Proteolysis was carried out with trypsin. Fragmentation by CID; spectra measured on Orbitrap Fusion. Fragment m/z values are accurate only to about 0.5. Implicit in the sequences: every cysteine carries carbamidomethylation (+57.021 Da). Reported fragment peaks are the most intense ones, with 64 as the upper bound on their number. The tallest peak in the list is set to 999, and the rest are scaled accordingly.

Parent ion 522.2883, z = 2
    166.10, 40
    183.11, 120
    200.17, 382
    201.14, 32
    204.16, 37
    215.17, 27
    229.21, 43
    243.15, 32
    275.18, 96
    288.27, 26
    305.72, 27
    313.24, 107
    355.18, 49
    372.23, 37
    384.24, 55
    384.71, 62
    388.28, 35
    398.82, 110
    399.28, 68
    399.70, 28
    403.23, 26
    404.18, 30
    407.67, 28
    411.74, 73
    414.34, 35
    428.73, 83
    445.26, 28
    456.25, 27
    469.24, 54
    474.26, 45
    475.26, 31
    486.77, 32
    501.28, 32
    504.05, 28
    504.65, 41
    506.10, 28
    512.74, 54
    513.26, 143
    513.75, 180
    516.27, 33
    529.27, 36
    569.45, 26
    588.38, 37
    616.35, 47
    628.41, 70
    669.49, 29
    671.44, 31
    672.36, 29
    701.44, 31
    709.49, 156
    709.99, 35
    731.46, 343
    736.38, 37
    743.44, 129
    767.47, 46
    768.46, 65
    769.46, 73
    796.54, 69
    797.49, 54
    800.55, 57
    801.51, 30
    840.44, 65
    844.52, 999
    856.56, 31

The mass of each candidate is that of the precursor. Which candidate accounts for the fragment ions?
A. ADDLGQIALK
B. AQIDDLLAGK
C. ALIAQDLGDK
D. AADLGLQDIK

Choose B, AQIDDLLAGK. Count the b and y ions that match: 2 for A, 12 for B, 1 for C and 3 for D.

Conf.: very strong
Labelled peaks: 204.16 y2 | 275.18 y3 | 388.28 y4 | 501.28 y5 | 616.35 y6 | 731.46 y7 | 844.52 y8 | 200.17 b2 | 313.24 b3 | 769.46 b7 | 840.44 b8 | 183.11 b2-NH3 | 628.41 a6 | 513.26 parent-H2O²⁺